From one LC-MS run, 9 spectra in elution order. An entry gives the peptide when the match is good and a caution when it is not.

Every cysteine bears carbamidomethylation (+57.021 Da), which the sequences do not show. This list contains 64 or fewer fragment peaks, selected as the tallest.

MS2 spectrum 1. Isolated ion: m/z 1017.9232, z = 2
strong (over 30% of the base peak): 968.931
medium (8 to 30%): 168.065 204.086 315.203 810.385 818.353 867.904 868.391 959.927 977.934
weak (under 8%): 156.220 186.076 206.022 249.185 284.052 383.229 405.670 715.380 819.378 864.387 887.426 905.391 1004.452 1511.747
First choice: SDDFKRDS(+79.97)VSGGGPCTNR
Posterior probability: 90%
Mods: phosphorylation on S8
Precursor error: +2.8 ppm
Backbone bonds with an ion: 4 of 17
What each peak is: {"y15-H3PO4++": 810.385, "y8": 818.353, "b7": 864.387, "y16-H3PO4++": 867.904, "y9": 905.391, "precursor-H3PO4++": 968.931, "y10": 1004.452}

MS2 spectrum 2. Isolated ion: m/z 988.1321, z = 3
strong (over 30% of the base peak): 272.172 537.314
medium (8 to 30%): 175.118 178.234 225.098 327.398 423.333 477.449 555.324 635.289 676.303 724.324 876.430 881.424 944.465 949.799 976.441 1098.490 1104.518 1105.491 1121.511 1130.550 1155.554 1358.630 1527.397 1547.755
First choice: QGPVSHSATQQPVTADKQQSHDPVS(+79.97)PR
Posterior probability: 90%
Mods: phosphorylation on S25
Precursor error: +0.5 ppm
Backbone bonds with an ion: 5 of 26
What each peak is: {"y1": 175.118, "int. SH": 225.098, "y2": 272.172, "y5-H3PO4": 537.314, "y5": 635.289, "b7-NH3": 676.303, "y8-H3PO4": 876.430, "b10-NH3": 976.441, "b11-NH3": 1104.518, "b11": 1121.511, "b22-H2O++": 1155.554, "y11": 1358.630, "y14-H3PO4": 1547.755}

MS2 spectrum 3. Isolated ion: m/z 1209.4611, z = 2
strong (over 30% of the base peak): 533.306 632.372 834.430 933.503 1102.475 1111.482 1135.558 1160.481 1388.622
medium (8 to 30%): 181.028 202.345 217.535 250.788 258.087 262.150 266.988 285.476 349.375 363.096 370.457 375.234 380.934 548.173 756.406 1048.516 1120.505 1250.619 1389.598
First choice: SCDNASAKS(+79.97)S(+79.97)DSDVSDVSAISR
Posterior probability: 40%
Other possibilities: SCDNAS(+79.97)AKS(+79.97)SDSDVSDVSAISR (confidence 30%); SCDNAS(+79.97)AKSS(+79.97)DSDVSDVSAISR (confidence 15%)
What each peak is for the leading candidate: {"y2": 262.150, "b3": 363.096, "y3": 375.234, "y5": 533.306, "b5": 548.173, "y6": 632.372, "y8": 834.430, "y9": 933.503, "y10": 1048.516, "y11": 1135.558, "precursor-H3PO4++": 1160.481}

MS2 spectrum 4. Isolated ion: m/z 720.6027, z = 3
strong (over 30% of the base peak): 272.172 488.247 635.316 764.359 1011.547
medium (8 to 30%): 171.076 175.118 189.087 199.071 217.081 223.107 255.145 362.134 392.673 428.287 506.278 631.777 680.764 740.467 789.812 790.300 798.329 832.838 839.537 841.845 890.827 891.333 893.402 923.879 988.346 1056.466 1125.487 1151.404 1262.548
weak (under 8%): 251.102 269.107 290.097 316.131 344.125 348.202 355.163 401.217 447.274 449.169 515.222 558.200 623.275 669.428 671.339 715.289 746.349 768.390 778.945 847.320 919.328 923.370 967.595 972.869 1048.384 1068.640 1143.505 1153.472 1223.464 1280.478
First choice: ESYSDSMHS(+79.97)YEEFSEPR
Posterior probability: 99%
Mods: phosphorylation on S9
Precursor error: +1.7 ppm
Backbone bonds with an ion: 14 of 16
What each peak is: {"y1": 175.118, "a2": 189.087, "b2-H2O": 199.071, "b2": 217.081, "int. SY-CO": 223.107, "int. SY": 251.102, "y2-NH3": 255.145, "int. MH": 269.107, "y2": 272.172, "int. SDS": 290.097, "b3-H2O": 362.134, "y3": 401.217, "b4-H2O": 449.169, "y4": 488.247, "y10-H3PO4++": 631.777, "y5": 635.316, "y10++": 680.764, "y6-H2O": 746.349, "y6": 764.359, "y12++": 789.812, "y13-H3PO4++": 798.329, "y14-H3PO4++": 841.845, "y13++": 847.320, "y14++": 890.827, "y14++ isotope": 891.333, "y7": 893.402, "b8-H2O": 919.328, "y15-H3PO4++": 923.370, "y15-H3PO4++ isotope": 923.879, "y8": 1056.466, "y9-H3PO4": 1125.487, "y9": 1223.464, "y10-H3PO4": 1262.548}
Probably co-isolated: GDVTTQVALQPALK, 2+, precursor 720.91. Ions: y4 428.287, y6 669.428, y7 740.467, y8 839.537, y9 967.595, y10 1068.640

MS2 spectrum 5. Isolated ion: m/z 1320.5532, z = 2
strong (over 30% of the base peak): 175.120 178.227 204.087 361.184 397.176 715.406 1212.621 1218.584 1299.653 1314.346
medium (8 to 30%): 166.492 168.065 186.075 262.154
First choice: DSDQVAQS(+79.97)DGEESPAAEEQLLGER
Posterior probability: 30%
Other possibilities: DS(+79.97)DQVAQSDGEESPAAEEQLLGER (confidence 25%)
What each peak is for the leading candidate: {"y1": 175.120, "y3": 361.184, "y6": 715.406, "y11": 1212.621, "y12": 1299.653}

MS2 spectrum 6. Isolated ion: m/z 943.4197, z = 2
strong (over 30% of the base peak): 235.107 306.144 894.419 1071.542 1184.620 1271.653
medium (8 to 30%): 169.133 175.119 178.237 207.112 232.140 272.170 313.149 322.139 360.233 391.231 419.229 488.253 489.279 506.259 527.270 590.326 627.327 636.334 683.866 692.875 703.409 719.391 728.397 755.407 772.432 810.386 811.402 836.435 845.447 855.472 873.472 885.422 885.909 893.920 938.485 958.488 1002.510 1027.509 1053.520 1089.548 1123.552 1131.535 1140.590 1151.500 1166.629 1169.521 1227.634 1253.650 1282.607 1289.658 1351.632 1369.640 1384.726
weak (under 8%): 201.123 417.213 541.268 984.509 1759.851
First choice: YAALSLS(+79.97)ETS(+79.97)LTEKGR
Posterior probability: 90%
Mods: phosphorylation on S7 and phosphorylation on S10
Precursor error: -1.2 ppm
Backbone bonds with an ion: 10 of 15
What each peak is: {"y1": 175.119, "a2": 207.112, "y2": 232.140, "b2": 235.107, "b3": 306.144, "y3": 360.233, "a4": 391.231, "b4": 419.229, "b5-H2O": 488.253, "y4": 489.279, "b5": 506.259, "y5": 590.326, "y6": 703.409, "y7-H3PO4": 772.432, "y8-H3PO4": 873.472, "precursor-H3PO4++": 894.419, "y9-H3PO4": 1002.510, "y10-H3PO4": 1169.521, "y11-H3PO4": 1282.607, "y12-H3PO4": 1369.640}

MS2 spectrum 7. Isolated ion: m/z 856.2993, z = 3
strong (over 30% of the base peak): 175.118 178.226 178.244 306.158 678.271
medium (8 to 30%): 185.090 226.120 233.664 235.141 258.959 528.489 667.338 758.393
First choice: unknown

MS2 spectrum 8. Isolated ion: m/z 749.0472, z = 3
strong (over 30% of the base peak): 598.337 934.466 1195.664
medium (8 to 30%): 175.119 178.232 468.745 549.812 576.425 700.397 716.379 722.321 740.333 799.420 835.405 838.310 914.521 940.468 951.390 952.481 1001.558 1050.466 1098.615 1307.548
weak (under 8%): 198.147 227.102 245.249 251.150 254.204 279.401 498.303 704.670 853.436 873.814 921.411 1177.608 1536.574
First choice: GHFS(+79.97)SLELVPPSTLTTTHLK
Posterior probability: 45%
Other possibilities: GHFSS(+79.97)LELVPPSTLTTTHLK (confidence 45%)
What each peak is for the leading candidate: {"int. HL": 251.150, "y4": 498.303, "y10++": 549.812, "y11++": 598.337, "y6": 700.397, "precursor-H3PO4+++": 716.379, "b7-H3PO4": 740.333, "b7": 838.310, "y8": 914.521, "b8": 951.390, "y17++": 952.481, "y9": 1001.558, "b9": 1050.466, "y10": 1098.615, "y11": 1195.664}

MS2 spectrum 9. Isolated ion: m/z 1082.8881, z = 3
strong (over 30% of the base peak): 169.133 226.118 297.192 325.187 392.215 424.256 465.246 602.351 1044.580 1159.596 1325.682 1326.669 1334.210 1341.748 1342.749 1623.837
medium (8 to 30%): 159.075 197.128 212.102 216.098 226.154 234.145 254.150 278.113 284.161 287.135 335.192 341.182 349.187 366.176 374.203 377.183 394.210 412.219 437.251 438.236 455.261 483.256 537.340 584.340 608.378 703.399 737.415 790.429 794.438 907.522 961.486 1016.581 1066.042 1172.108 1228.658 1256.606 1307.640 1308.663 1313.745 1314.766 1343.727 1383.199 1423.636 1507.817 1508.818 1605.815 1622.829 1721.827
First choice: ASAGPVPGAVVIAEGLHPSLPS(+79.97)PTGNSTPLGTSK
Posterior probability: 90%
Mods: phosphorylation on S22
Precursor error: +2.8 ppm
Backbone bonds with an ion: 12 of 33
What each peak is: {"b2": 159.075, "b3-H2O": 212.102, "int. SAG": 216.098, "int. AGP": 226.118, "y2": 234.145, "int. GPV": 254.150, "b4": 287.135, "int. AGPV": 325.187, "y3": 335.192, "b5-H2O": 366.176, "y4-H2O": 374.203, "y4": 392.215, "int. PGAVV": 424.256, "a6": 455.261, "b6-H2O": 465.246, "b6": 483.256, "int. PGAVVI": 537.340, "y6-H2O": 584.340, "y6": 602.351, "y7": 703.399, "y8": 790.429, "y10": 961.486, "y12": 1159.596, "y14": 1423.636, "b17-H2O": 1508.818, "y17-H3PO4": 1622.829, "y17-H3PO4 isotope": 1623.837}

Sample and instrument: The sample originates from Mus musculus. Sample conditions: strain: C57; material: sensorimotor cortex homogenate; treatment: alpha-synuclein preformed fibrils; time: 3 months post-injection; extract: phosphopeptide enrichment (PolyMAC). Digestion was done with trypsin. Spectra were recorded on Orbitrap Fusion Lumos using HCD fragmentation.